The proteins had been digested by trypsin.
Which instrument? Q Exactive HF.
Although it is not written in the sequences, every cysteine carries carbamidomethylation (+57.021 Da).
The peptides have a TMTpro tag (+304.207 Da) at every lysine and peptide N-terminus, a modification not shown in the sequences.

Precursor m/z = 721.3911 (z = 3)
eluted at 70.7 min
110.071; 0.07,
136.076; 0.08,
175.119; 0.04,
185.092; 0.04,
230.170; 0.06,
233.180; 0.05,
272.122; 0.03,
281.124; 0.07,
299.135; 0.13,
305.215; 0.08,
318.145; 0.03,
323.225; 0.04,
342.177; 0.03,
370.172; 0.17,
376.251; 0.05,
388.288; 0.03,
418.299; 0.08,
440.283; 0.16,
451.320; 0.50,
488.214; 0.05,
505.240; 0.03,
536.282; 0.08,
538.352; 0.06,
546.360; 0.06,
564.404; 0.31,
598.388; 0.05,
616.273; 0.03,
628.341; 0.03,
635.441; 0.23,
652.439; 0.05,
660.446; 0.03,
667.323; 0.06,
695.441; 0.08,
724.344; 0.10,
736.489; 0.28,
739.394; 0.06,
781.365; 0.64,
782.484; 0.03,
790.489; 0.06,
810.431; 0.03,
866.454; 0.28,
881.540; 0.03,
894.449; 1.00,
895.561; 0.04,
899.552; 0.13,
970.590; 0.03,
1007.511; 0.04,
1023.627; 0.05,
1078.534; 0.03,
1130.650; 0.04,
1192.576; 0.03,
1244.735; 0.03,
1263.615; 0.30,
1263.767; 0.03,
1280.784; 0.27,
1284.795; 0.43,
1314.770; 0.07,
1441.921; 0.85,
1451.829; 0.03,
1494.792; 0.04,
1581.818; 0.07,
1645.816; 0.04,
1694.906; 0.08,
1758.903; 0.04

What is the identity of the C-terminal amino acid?
Residue: lysine (K).

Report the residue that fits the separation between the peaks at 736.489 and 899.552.
The interval measures 163.063 and matches tyrosine (Y), residue mass 163.063.

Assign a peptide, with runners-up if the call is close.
{"ACMGGLPSNAYTAIK": "99%"}

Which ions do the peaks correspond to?
136.08 = immonium Y | 185.09 = int. PS | 281.12 = int. PSN-18 | 299.14 = int. PSN | 305.22 = intact tag | 370.17 = int. PSNA | 376.25 = b1 | 451.32 = y1 | 536.28 = b2 | 564.40 = y2 | 635.44 = y3 | 667.32 = b3 | 724.34 = b4 | 736.49 = y4 | 781.37 = b5 | 866.45 = a6 | 881.54 = y5-18 | 894.45 = b6 | 899.55 = y5 | 970.59 = y6 | 1078.53 = b8 | 1192.58 = b9 | 1263.62 = b10